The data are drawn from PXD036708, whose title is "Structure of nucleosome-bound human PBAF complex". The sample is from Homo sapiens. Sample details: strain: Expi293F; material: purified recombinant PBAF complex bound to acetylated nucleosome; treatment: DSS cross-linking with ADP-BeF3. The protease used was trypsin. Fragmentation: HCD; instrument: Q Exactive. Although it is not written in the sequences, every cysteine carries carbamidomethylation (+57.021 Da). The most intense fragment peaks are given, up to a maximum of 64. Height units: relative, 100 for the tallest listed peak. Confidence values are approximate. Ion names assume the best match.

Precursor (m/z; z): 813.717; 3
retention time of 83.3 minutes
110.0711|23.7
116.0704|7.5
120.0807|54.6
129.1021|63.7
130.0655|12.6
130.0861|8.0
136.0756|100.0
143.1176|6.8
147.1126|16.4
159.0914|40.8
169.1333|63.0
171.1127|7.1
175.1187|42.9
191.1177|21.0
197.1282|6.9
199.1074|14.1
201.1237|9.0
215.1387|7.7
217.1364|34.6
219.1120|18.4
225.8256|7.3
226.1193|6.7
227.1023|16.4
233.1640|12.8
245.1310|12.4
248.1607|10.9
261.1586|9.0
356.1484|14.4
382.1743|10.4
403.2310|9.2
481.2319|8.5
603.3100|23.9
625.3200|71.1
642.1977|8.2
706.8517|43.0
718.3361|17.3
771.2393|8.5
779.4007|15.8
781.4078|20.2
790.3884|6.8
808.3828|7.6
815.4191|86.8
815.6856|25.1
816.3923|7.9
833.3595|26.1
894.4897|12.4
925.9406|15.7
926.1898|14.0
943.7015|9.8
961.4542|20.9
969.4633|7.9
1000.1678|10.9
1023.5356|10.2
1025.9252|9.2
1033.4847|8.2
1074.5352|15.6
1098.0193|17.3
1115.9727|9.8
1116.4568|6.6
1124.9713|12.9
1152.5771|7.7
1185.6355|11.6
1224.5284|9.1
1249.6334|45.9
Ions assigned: 159.0914 imm. W, 175.1187 y1, 217.1364 a2, 245.1310 b2, 403.2310 y3, 481.2319 y8++, 603.3100 y5, 718.3361 y6, 779.4007 y13++, 833.3595 y7, 961.4542 y8, 1033.4847 y17++, 1074.5352 y9, 1098.0193 y18++
Best candidate: LMEEDELPSWIIKDDAEVER and a sodium ion in place of a proton (+21.982 Da), position not fixed by the fragments - fairly high